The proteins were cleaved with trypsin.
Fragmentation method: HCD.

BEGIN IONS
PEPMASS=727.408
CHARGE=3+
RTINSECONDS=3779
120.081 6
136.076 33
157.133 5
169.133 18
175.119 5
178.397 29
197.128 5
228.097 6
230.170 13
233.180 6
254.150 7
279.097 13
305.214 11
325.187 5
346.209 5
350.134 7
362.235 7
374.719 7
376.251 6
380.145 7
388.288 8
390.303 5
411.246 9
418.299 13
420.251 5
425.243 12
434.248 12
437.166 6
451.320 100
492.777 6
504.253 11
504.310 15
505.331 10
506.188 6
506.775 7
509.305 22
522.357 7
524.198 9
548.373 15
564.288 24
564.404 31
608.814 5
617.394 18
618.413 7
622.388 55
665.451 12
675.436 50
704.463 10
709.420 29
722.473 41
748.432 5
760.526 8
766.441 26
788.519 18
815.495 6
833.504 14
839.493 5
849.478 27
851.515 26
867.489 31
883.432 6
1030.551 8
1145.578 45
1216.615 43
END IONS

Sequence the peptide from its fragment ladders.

The precursor is at m/z 727.408, its charge is 3+, and its neutral mass is 2179.202 Da.

y series from the C-terminal end, starting value H2O + H+ (19.018):
y1 451.320: +432.302 = K(+304.21)
y2 564.404: +113.084 = L/I
y3 665.451: +101.047 = T
y4 722.473: +57.022 = G
y5 851.515: +129.042 = E
From: last y ion; to: whole peptide (MH+); difference: 1328.69 = a stretch that the mass alone does not identify

b series from the N-terminal end, starting value H+ (1.007):
b1 362.235: +361.228 = G with the terminal +304.21
b2 509.305: +147.070 = F
b3 622.388: +113.083 = L/I
b4 709.420: +87.032 = S
b5 766.441: +57.021 = G
b6 867.489: +101.048 = T
b7 1030.551: +163.062 = Y
b8 1145.578: +115.027 = D
b9 1216.615: +71.037 = A

Given the precursor mass, the b ion at 1216.615 and the y ion at 851.515 break bonds that are 113.09 apart: L/I

The sequence assigned to this spectrum is [TMTpro]-GFISGTYDAIEGTIK[TMTpro], and its computed mass is 2179.202 Da. These steps cannot tell L from I.

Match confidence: 99%
Ion assignments: y1 (451.32), b3 (622.39), b8 (1145.58), b9 (1216.62), y4 (722.47), immonium Y (136.08), y2 (564.40), b6 (867.49), b4 (709.42), b6-H2O (849.48), b5 (766.44), y5 (851.52), b2 (509.31), y5-H2O (833.50), internal-YD (279.10), y3 (665.45), cleaved tag (305.21), y4-H2O (704.46), b7 (1030.55), internal-TYD (380.15), b1 (362.24), internal-YDA (350.13), immonium F (120.08), internal-GTYD (437.17), a6 (839.49), b5-H2O (748.43)